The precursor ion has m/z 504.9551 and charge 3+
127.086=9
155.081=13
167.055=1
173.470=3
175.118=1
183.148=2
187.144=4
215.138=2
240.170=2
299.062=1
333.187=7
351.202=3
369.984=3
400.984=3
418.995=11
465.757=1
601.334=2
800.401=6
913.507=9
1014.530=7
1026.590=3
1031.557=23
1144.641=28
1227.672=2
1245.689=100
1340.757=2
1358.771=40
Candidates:
* GPITITIVNRDGTR (confidence 99%)
Modifications: none | Theoretical neutral mass: 1511.8420 Da | Intensity explained: 87% | Protein: CD44 antigen (CD44, P16070) | Residues: 141-154
Fragment assignments: {"a_2": 127.086, "b_2": 155.081, "y_1": 175.118, "internal IT-CO": 187.144, "internal IT": 215.138, "a_3": 240.170, "y_3": 333.187, "b_4-H2O": 351.202, "y_8²⁺": 465.757, "y_7-NH3": 800.401, "y_9-NH3": 1014.530, "y_9": 1031.557, "y_10": 1144.641, "y_11-H2O": 1227.672, "y_11": 1245.689, "y_12-H2O": 1340.757, "y_12": 1358.771}

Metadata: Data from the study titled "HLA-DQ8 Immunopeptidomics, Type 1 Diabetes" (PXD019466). Material from Homo sapiens was analysed. Cells lysed, HLA-DQ purified with anti-DQ antibody (SPV-L3), peptides eluted with acetic acid, RP-HPLC fractionated, concatenated fractions analysed by nanoLC on Orbitrap Fusion, data-dependent acquisition. Measurement was carried out with no protease digestion. Instrument | Orbitrap Fusion.